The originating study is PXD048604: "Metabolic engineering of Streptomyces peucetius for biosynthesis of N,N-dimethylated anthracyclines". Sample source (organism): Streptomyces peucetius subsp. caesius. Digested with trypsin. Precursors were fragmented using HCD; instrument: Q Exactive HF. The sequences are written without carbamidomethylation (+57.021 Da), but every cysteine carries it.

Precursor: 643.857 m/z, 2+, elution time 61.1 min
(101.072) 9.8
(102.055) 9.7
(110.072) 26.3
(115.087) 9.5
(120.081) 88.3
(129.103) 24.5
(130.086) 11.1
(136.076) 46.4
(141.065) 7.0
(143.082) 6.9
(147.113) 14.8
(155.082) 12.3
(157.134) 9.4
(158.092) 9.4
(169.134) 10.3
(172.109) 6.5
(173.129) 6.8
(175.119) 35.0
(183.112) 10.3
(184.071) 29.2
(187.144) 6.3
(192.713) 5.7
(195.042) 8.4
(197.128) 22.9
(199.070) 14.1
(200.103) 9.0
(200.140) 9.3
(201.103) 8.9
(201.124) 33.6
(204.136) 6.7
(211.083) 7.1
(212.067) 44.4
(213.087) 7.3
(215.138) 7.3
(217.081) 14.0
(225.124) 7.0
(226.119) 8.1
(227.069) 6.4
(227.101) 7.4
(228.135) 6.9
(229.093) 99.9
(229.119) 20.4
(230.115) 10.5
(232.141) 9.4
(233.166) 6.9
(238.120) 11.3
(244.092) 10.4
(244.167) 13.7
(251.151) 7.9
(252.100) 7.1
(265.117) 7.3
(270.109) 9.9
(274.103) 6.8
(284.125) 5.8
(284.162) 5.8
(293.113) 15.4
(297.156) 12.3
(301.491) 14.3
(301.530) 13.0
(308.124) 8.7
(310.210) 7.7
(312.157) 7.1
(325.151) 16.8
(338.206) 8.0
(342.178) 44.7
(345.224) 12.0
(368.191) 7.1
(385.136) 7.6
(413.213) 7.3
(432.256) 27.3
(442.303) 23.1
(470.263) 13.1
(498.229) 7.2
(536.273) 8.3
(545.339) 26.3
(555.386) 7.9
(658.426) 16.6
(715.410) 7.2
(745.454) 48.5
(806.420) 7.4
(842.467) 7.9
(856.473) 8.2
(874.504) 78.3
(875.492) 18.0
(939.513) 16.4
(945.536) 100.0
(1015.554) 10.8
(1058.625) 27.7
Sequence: NNLAESLLSLGR - near certain, 99%
Modifications: none | Molecular formula: C54H95N17O19 | Calculated monoisotopic mass: 1285.6990 Da | Explained intensity: 48% | Cleavages seen: 10 of 11 | Observed mass: 1285.699 Da
Matched peaks:
  175.12 y_1
  232.14 y_2
  345.22 y_3
  432.26 y_4
  545.34 y_5
  658.43 y_6
  745.45 y_7
  874.50 y_8
  945.54 y_9
  1058.63 y_10
  229.09 b_2
  342.18 b_3
  413.21 b_4
  158.09 y_1-NH3
  211.08 b_2-H2O
  212.07 b_2-NH3
  325.15 b_3-NH3
  173.13 int. SL-CO
  183.11 int. SL-H2O
  199.07 int. ES-H2O
  200.14 int. NL-CO
  201.12 int. SL
  217.08 int. ES
  228.14 int. NL
  102.06 immonium E